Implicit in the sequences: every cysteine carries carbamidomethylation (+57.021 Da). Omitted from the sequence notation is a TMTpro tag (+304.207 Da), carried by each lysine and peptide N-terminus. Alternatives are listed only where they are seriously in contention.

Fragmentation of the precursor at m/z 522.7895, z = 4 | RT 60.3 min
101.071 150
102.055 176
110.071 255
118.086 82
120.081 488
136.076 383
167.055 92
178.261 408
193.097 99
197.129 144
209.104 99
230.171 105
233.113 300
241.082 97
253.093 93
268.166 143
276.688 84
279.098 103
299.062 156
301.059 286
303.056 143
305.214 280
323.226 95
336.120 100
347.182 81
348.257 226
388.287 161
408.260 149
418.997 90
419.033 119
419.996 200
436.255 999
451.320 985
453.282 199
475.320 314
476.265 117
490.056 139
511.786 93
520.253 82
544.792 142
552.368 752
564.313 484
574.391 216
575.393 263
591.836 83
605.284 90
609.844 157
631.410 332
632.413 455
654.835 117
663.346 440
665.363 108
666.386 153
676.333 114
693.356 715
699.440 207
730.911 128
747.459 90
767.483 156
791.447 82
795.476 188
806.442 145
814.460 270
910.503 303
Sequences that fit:
  MQELLM(+15.99)AHDFTK - 90%
Calculated monoisotopic mass: 2087.1041 Da
Cleavages seen: 10 of 11
Matched peaks: 101.071: imm Q | 102.055: imm E | 110.071: imm H | 120.081: imm F | 209.104: int AH | 253.093: int HD | 276.688: y2++ | 305.214: cleaved tag | 408.260: a1 | 436.255: b1 | 451.320: y1 | 476.265: y5++ | 511.786: y6++ | 552.368: y2 | 564.313: b2 | 665.363: a3 | 676.333: b3-NH3 | 693.356: b3 | 699.440: y3 | 806.442: b4 | 814.460: y4

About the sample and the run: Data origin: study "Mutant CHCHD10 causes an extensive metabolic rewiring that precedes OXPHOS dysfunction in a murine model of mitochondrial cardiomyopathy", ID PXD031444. Origin (species): Mus musculus. Sample details: material: heart. Enzyme used for proteolysis: trypsin. Instrument used: Orbitrap Fusion Lumos. Fragmentation used: HCD.